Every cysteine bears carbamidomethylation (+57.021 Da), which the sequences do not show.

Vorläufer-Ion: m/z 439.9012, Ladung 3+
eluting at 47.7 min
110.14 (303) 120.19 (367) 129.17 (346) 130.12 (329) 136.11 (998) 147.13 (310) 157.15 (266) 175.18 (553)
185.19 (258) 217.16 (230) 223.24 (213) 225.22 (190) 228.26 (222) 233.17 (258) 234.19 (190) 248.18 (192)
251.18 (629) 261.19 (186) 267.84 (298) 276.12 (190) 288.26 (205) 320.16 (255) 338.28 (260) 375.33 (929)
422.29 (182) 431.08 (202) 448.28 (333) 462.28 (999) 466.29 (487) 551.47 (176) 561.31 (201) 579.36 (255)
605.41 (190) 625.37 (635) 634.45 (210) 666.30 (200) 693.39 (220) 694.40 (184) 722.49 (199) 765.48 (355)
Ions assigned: 110.14 is imm H | 136.11 is imm Y | 157.15 is y1-H2O | 175.18 is y1 | 223.24 is a2 | 233.17 is b2-H2O | 251.18 is b2 | 288.26 is y2 | 320.16 is b3-H2O | 338.28 is b3 or b6-H2O++ | 375.33 is y3 | 448.28 is b4-H2O | 462.28 is y4 | 466.29 is b4 | 561.31 is b5-H2O | 579.36 is b5 | 625.37 is y5 | 693.39 is b6
Candidate sequences:
  LHSQLNYSSLR, probability 99%
Modified residues: none | Mass error: -1.5 ppm | Cleavages seen: 8 of 10 | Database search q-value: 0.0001 | Observed mass: 1316.682 Da

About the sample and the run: Sample conditions: organism: Salmonella enterica serovar Typhimurium; material: cells; medium: M9CA medium with glucose. Proteolysis: trypsin. The data come from Orbitrap Fusion Lumos. Low-resolution MS/MS; allow 0.5 m/z on fragment masses.